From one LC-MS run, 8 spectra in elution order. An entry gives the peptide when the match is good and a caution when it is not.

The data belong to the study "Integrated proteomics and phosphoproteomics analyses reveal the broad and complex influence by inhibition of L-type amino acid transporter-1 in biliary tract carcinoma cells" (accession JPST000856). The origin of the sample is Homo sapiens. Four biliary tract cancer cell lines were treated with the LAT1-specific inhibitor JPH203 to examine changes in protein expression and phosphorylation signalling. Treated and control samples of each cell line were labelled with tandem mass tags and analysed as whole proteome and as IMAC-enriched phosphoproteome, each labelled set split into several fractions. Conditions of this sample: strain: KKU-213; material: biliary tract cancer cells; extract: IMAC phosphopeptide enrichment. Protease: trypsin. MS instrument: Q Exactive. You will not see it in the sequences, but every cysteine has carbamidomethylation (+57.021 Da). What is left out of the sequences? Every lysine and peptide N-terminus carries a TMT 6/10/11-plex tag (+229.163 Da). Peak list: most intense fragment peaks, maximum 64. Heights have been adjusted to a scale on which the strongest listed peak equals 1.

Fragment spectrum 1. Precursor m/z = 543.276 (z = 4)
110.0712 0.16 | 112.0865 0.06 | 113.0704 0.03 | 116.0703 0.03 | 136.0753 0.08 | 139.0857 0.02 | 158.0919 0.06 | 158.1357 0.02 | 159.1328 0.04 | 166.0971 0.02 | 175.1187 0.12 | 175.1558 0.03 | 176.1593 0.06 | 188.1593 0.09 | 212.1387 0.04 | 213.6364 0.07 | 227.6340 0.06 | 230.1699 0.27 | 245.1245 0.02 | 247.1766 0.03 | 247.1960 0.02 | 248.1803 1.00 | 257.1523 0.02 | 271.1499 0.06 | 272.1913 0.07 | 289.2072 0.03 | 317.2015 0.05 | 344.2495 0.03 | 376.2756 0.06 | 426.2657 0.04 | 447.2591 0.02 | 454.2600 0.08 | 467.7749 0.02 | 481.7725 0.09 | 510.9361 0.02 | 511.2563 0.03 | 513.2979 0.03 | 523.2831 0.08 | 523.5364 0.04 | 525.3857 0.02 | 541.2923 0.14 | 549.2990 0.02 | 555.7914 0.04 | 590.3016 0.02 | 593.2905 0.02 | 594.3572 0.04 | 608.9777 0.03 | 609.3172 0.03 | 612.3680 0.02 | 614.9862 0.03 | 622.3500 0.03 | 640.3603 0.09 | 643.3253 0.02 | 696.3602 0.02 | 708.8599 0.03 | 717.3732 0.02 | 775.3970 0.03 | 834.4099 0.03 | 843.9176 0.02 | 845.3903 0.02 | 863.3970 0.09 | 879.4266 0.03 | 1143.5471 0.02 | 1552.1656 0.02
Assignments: {"110.0712": "imm H", "112.0865": "imm R-NH3", "136.0753": "imm Y", "158.0919": "y1-NH3", "175.1187": "y1", "227.6340": "b2²⁺", "230.1699": "tag ion", "271.1499": "b3²⁺", "289.2072": "a1", "317.2015": "b1", "426.2657": "a2", "447.2591": "b6²⁺", "454.2600": "b2", "481.7725": "b7-H3PO4²⁺", "513.2979": "a3", "523.2831": "b3-H2O", "541.2923": "b3", "612.3680": "a4", "622.3500": "b4-H2O", "640.3603": "b4"}
Sequences that fit:
  SHSVPRS[Phospho]PSQGSYSRAR picked at isotope +2 (confidence 0.65)
  SHSVPRSPSQGSYS[Phospho]RAR picked at isotope +2 (confidence 0.05)
  something else (confidence 0.30)
Too few site-determining ions to place the modification firmly.

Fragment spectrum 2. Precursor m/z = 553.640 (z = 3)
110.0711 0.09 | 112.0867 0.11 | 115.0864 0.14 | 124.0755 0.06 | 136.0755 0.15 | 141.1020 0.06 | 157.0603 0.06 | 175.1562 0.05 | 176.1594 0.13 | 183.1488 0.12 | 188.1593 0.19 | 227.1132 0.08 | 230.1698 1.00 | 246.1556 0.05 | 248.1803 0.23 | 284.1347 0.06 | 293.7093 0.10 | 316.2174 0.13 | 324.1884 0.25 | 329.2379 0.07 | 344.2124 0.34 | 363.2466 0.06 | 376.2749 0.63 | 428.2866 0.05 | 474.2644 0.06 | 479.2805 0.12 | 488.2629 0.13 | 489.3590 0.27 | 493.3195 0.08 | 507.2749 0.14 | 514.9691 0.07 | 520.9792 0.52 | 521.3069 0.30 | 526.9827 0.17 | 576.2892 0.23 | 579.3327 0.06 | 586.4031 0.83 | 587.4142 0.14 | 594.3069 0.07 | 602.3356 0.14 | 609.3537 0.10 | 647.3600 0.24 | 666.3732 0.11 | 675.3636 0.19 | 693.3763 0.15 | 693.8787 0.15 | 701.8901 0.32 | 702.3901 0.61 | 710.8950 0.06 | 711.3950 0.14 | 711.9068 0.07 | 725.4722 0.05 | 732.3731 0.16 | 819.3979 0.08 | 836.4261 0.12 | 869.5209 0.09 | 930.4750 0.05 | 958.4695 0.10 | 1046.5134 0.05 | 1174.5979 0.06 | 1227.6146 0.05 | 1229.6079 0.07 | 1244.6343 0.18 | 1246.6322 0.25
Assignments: {"112.0867": "imm R-NH3", "136.0755": "imm Y", "230.1698": "tag ion", "293.7093": "y3²⁺", "316.2174": "a1", "344.2124": "b1", "363.2466": "y4-NH3²⁺", "376.2749": "y1", "479.2805": "a2", "488.2629": "b7-H3PO4²⁺", "489.3590": "y2", "507.2749": "b2", "520.9792": "prec-H3PO4³⁺", "594.3069": "b3", "675.3636": "b4-H2O", "693.3763": "b4"}
Sequences that fit:
  NYSVGS[Phospho]RPLK (confidence 0.60)
  NYS[Phospho]VGSRPLK (confidence 0.35)
Too few site-determining ions to place the modification firmly.
Protein: 6-phosphofructo-2-kinase/fructose-2,6-bisphosphatase 2 (PFKFB2, O60825)

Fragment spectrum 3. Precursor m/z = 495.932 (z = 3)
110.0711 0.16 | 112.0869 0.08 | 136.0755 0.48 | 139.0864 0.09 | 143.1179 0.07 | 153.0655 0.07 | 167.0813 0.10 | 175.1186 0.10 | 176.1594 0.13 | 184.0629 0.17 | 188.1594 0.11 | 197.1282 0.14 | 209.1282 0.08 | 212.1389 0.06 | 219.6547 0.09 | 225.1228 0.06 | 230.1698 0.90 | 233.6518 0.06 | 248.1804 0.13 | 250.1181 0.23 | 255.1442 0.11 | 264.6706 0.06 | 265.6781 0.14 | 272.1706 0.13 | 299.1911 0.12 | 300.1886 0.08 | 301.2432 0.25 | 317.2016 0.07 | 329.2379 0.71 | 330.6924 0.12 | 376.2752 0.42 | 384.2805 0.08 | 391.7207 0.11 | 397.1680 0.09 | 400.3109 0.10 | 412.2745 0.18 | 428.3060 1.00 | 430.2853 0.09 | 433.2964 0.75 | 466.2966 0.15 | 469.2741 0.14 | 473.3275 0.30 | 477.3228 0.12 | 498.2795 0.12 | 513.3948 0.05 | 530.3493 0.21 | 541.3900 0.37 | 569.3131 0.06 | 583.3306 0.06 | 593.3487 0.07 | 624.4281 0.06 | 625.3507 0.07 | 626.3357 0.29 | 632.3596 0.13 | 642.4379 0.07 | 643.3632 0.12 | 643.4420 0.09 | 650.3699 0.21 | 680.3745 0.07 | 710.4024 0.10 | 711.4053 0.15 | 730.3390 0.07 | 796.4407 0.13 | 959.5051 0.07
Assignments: {"112.0869": "imm R-NH3", "136.0755": "imm Y", "175.1186": "y1", "230.1698": "tag ion", "255.1442": "y2-NH3", "272.1706": "y2", "397.1680": "b1", "412.2745": "b2-H3PO4", "498.2795": "y4-NH3", "569.3131": "y5-NH3", "625.3507": "y6-H2O", "626.3357": "y6-NH3", "632.3596": "b4-H3PO4", "643.3632": "y6", "730.3390": "b4", "796.4407": "y8-NH3", "959.5051": "y9-NH3"}
Sequences that fit:
  S[Phospho]LYGLGASRPR (confidence 0.98)
Share of listed intensity explained: 28%
Cleavages seen: 5 of 10
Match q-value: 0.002
Protein: Keratin, type II cytoskeletal 7 (KRT7, P08729)

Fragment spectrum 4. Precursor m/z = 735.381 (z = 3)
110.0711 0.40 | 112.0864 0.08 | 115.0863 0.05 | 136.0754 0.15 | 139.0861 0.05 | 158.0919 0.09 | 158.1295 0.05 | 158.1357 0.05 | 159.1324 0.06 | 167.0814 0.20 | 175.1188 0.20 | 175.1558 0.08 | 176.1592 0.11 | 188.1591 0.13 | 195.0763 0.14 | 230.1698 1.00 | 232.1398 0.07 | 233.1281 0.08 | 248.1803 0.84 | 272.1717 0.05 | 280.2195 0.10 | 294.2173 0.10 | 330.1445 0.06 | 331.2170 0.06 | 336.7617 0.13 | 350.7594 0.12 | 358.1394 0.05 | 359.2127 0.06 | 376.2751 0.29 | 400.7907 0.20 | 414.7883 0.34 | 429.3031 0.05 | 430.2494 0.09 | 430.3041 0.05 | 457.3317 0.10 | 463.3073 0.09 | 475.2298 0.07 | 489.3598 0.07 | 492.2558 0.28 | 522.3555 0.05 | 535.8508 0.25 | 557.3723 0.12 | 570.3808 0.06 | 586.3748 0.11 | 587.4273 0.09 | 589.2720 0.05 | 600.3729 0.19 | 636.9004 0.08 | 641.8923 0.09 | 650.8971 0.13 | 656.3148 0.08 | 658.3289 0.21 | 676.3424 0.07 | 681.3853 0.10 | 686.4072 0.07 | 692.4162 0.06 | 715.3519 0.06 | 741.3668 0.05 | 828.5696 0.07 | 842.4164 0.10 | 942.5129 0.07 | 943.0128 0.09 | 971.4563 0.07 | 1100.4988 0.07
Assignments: {"112.0864": "imm R-NH3", "136.0754": "imm Y", "158.0919": "y1-NH3", "175.1188": "y1", "230.1698": "tag ion", "232.1398": "y2", "294.2173": "b1²⁺", "350.7594": "b2²⁺", "414.7883": "b3²⁺", "475.2298": "y4-NH3", "492.2558": "y4", "535.8508": "b5²⁺", "587.4273": "b1", "600.3729": "b6²⁺", "641.8923": "b7-H2O²⁺", "650.8971": "b7²⁺", "658.3289": "y6-H3PO4", "828.5696": "b3"}
Sequences that fit:
  KLQLEETM[Oxidation]PS[Phospho]PYGR picked at isotope +1 (confidence 0.70)
  KLQLEET[Phospho]M[Oxidation]PSPYGR picked at isotope +1 (confidence 0.25)
Too few site-determining ions to place the modification firmly.
Protein: DNA topoisomerase 2-beta (TOP2B, Q02880)

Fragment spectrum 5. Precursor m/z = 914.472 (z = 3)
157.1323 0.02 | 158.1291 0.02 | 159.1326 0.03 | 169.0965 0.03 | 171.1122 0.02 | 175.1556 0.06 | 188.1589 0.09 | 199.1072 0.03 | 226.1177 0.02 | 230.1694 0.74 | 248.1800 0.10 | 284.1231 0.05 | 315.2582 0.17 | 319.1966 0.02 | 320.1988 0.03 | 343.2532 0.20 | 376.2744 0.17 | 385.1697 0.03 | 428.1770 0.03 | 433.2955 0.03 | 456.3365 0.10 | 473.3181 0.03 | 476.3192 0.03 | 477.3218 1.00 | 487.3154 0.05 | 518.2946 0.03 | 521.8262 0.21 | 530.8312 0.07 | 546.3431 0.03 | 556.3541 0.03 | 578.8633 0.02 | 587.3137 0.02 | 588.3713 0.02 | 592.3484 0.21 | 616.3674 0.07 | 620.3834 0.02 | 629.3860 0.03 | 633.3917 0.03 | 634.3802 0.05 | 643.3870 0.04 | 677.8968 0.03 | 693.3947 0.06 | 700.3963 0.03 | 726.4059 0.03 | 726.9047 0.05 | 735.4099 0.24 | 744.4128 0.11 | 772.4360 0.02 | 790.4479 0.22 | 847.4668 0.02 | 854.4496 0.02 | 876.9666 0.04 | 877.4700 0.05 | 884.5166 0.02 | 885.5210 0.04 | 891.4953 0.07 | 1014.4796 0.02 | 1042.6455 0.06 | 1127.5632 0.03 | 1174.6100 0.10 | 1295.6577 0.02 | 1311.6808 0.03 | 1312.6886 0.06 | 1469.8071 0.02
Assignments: {"169.0965": "int PA", "171.1122": "int PT-CO", "199.1072": "int PT", "226.1177": "int PQ", "230.1694": "tag ion", "284.1231": "int DPA", "315.2582": "a1", "343.2532": "b1", "376.2744": "y1", "428.1770": "int PQSD", "456.3365": "b2", "477.3218": "y2", "487.3154": "b4²⁺", "518.2946": "int CK", "521.8262": "b5-H2O²⁺", "530.8312": "b5²⁺", "588.3713": "a3", "592.3484": "y3", "616.3674": "b3", "634.3802": "b7-H2O²⁺", "643.3870": "b7²⁺", "677.8968": "b8-H2O²⁺", "693.3947": "y4", "735.4099": "b9-H2O²⁺", "744.4128": "b9²⁺", "772.4360": "y5-H2O", "790.4479": "y5", "876.9666": "b12-H2O²⁺", "877.4700": "b12-H2O²⁺ 13C", "1042.6455": "b5-H2O", "1469.8071": "b9-H2O"}
Sequences that fit:
  ILCKSPQSDPADT[Phospho]PTN[Deamidated]TK (confidence 0.90)
Share of listed intensity explained: 77%
Cleavages seen: 12 of 17
Protein: Proliferation marker protein Ki-67 (MKI67, P46013)

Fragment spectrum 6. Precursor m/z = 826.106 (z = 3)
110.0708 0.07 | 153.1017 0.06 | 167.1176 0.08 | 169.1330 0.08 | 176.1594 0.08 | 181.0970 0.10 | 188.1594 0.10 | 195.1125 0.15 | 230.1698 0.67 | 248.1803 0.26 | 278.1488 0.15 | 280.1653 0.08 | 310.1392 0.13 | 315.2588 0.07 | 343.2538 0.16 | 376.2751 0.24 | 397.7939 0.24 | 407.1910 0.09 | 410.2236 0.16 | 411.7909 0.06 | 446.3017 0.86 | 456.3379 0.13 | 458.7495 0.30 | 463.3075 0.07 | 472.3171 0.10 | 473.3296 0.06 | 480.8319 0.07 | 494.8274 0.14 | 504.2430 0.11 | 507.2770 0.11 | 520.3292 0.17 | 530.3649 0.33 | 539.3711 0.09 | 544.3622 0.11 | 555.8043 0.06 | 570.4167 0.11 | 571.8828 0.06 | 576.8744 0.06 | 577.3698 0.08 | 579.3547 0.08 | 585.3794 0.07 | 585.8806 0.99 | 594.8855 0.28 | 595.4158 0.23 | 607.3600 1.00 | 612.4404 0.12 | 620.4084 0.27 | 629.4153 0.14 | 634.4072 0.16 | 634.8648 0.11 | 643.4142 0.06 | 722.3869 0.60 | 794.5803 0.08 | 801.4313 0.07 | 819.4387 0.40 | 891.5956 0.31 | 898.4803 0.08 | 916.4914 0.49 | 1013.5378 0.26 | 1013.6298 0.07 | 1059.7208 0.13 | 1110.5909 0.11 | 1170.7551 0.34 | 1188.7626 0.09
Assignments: {"230.1698": "tag ion", "315.2588": "a1", "343.2538": "b1", "376.2751": "y1", "411.7909": "b5²⁺", "446.3017": "b6-H3PO4²⁺", "456.3379": "b2", "463.3075": "y2", "494.8274": "b7-H3PO4²⁺", "520.3292": "y3", "544.3622": "b8-H3PO4²⁺", "595.4158": "b3-NH3", "607.3600": "y4", "612.4404": "b3", "634.8648": "b9-H3PO4²⁺", "801.4313": "y6-NH3", "891.5956": "b6-H3PO4", "898.4803": "y7-NH3"}
Sequences that fit:
  LLRPLS[Phospho]PVT[Phospho]PPPPNSGSK picked at isotope +1 (confidence 0.80)
  LLRPLS[Phospho]PVTPPPPNS[Phospho]GSK picked at isotope +1 (confidence 0.15)
Too few site-determining ions to place the modification firmly.
Protein: Histone-lysine N-methyltransferase SETD5 (SETD5, Q9C0A6)

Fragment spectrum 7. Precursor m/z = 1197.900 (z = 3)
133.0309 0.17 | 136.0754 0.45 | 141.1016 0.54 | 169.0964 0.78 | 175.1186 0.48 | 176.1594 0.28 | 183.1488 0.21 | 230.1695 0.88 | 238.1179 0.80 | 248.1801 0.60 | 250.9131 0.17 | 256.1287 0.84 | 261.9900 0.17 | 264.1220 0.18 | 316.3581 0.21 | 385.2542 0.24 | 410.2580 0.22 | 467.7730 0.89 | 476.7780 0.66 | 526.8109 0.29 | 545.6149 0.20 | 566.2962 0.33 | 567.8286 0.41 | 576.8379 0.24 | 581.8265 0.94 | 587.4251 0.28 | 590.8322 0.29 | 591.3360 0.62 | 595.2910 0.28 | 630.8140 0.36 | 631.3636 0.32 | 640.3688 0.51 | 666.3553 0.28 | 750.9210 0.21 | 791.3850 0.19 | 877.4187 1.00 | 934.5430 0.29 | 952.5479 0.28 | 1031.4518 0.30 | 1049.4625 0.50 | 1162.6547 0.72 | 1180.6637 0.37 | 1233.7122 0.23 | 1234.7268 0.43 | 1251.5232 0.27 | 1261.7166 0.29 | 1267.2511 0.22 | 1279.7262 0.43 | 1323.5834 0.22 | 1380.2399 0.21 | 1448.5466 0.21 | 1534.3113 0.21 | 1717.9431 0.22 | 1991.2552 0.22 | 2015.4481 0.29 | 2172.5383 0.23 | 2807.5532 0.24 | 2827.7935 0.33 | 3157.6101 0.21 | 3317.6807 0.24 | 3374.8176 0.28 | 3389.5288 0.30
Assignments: {"136.0754": "imm Y", "175.1186": "y1", "230.1695": "tag ion", "238.1179": "int PAS-H2O", "256.1287": "int PAS", "385.2542": "y3", "410.2580": "b3-H3PO4²⁺", "467.7730": "b4-H3PO4²⁺", "566.2962": "b5²⁺", "581.8265": "b6-H3PO4²⁺", "587.4251": "b1", "630.8140": "b6²⁺", "631.3636": "b7-H3PO4²⁺", "877.4187": "y8", "934.5430": "b4-H3PO4", "1031.4518": "y10-H2O", "1049.4625": "y10", "1162.6547": "b6-H3PO4", "1251.5232": "y12", "1261.7166": "b7-H3PO4"}
Sequences that fit:
  KYS[Phospho]DVEVPASVTGYSFASDGDSGTCSPLR picked at isotope +1 (confidence 0.35)
  KYSDVEVPAS[Phospho]VTGYSFASDGDSGTCSPLR picked at isotope +1 (confidence 0.25)
  KYSDVEVPASVTGYS[Phospho]FASDGDSGTCSPLR picked at isotope +1 (confidence 0.15)
  KYSDVEVPASVT[Phospho]GYSFASDGDSGTCSPLR picked at isotope +1 (confidence 0.10)
Too few site-determining ions to place the modification firmly.
Protein: Alpha-adducin (ADD1, P35611)

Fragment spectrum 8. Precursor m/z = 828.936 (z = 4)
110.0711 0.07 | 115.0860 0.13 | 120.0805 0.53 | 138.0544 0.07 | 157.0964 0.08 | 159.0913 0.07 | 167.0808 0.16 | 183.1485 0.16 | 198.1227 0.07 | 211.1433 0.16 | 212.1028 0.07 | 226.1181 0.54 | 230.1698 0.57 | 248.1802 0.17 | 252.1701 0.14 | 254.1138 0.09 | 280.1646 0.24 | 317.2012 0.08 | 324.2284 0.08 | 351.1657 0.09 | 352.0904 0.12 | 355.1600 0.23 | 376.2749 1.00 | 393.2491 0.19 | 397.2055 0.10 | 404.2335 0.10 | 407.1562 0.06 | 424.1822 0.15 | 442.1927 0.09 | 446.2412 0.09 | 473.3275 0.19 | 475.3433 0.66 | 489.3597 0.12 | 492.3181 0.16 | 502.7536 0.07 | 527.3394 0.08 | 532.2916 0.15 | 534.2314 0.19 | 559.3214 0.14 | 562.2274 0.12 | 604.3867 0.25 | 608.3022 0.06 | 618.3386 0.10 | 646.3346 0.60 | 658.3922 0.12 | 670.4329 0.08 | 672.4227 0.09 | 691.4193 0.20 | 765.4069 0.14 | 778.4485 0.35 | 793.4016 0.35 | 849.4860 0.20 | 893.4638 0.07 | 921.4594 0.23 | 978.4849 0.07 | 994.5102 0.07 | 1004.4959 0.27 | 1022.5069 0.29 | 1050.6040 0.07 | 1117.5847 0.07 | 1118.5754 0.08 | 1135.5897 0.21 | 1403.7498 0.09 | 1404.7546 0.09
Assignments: {"120.0805": "imm F", "183.1485": "int LP-CO", "198.1227": "int PQ-CO", "211.1433": "int LP", "226.1181": "int PQ", "230.1698": "tag ion", "317.2012": "b1", "324.2284": "int PLL", "352.0904": "int PSS[Phospho]", "355.1600": "int PQE", "376.2749": "y1", "404.2335": "b2", "442.1927": "int PQES", "475.3433": "y2", "532.2916": "b3", "562.2274": "int PSS[Phospho]PL", "604.3867": "y3", "618.3386": "a4", "646.3346": "b4", "691.4193": "y4", "765.4069": "a5", "778.4485": "y5", "793.4016": "b5", "849.4860": "y6", "893.4638": "a6", "921.4594": "b6", "994.5102": "a7", "1004.4959": "b7-H2O", "1022.5069": "b7", "1117.5847": "b8-H2O", "1118.5754": "b8-NH3", "1135.5897": "b8", "1403.7498": "y11", "1404.7546": "y11 13C"}
Sequences that fit:
  SSQNFQTLPSS[Phospho]PLLVPQESLASSEVK picked at isotope +1 (confidence 0.75)
  SSQNFQTLPS[Phospho]SPLLVPQESLASSEVK picked at isotope +1 (confidence 0.20)
Too few site-determining ions to place the modification firmly.
Protein: Isoform 3 of E3 SUMO-protein ligase ZNF451 (ZNF451, Q9Y4E5-4)